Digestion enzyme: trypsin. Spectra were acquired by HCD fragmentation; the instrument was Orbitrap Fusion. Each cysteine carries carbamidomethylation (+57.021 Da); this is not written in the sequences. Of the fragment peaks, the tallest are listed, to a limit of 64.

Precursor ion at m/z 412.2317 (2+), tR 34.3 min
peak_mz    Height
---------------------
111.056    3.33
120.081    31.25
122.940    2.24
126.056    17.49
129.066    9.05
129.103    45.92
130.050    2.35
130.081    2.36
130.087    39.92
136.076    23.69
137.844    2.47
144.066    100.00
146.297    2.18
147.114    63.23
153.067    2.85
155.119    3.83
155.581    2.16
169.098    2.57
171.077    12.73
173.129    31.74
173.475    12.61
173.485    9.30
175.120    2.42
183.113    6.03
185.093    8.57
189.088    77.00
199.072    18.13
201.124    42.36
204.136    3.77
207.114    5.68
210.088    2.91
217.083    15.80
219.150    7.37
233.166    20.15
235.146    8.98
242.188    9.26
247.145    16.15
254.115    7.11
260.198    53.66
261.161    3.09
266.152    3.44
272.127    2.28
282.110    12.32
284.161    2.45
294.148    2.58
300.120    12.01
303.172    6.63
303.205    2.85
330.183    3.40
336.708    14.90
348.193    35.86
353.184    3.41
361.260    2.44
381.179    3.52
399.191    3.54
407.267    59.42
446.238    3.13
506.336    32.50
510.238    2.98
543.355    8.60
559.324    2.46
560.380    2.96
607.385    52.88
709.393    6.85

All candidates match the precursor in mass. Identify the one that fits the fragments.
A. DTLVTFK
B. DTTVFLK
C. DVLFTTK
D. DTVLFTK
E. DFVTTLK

B, i.e. DTTVFLK.

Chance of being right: 0.99
Fragment assignments:
- 189.088: a2+
- 147.114: y1+
- 407.267: y3+
- 260.198: y2+
- 607.385: y5+
- 129.103: y1-H2O+
- 201.124: int. TV
- 130.087: y1-NH3+
- 348.193: int. TVF
- 506.336: y4+
- 173.129: int. TV-CO
- 120.081: imm. F
- 233.166: int. FL-CO
- 199.072: b2-H2O+
- 247.145: int. VF
- 217.083: b2+
- 300.120: b3-H2O+
- 242.188: y2-H2O+
- 219.150: int. VF-CO
- 183.113: int. TV-H2O
- 399.191: b4-H2O+
- 330.183: int. TVF-H2O
- 261.161: int. FL